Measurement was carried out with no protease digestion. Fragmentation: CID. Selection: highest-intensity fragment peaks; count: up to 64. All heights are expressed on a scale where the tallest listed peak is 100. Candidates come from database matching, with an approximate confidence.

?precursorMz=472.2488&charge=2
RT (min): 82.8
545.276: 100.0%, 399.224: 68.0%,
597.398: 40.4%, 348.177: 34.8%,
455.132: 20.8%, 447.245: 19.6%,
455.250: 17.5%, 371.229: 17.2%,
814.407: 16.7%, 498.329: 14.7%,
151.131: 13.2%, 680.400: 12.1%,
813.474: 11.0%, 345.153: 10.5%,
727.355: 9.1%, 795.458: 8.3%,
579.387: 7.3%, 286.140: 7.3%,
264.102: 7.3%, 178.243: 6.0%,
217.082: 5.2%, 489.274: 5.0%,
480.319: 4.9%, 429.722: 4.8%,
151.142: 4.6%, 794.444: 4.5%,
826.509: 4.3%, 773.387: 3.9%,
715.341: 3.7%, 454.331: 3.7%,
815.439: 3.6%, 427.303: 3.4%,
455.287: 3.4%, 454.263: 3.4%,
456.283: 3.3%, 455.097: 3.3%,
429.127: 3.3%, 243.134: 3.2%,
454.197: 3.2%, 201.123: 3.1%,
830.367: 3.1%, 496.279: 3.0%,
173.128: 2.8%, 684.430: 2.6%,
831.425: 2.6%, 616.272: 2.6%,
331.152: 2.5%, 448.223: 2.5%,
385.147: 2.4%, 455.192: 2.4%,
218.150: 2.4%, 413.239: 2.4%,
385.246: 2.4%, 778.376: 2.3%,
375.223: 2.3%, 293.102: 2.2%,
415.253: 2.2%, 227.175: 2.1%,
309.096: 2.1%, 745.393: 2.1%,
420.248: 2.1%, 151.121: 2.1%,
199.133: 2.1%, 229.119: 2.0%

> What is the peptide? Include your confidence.
GLDLPALNM - firm, 99%

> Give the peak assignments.
545.276 -> y5, 399.224 -> b4, 371.229 -> a4, 680.400 -> b7, 286.140 -> b3, 264.102 -> y2, 794.444 -> b8, 773.387 -> y7, 496.279 -> b5, 448.223 -> y4
Looks chimeric with: LLASIVSEL [z=2] - 227.175 -> b2, 348.177 -> y3, 385.246 -> b4, 447.245 -> y4, 498.329 -> b5, 597.398 -> b6, 684.430 -> b7, 813.474 -> b8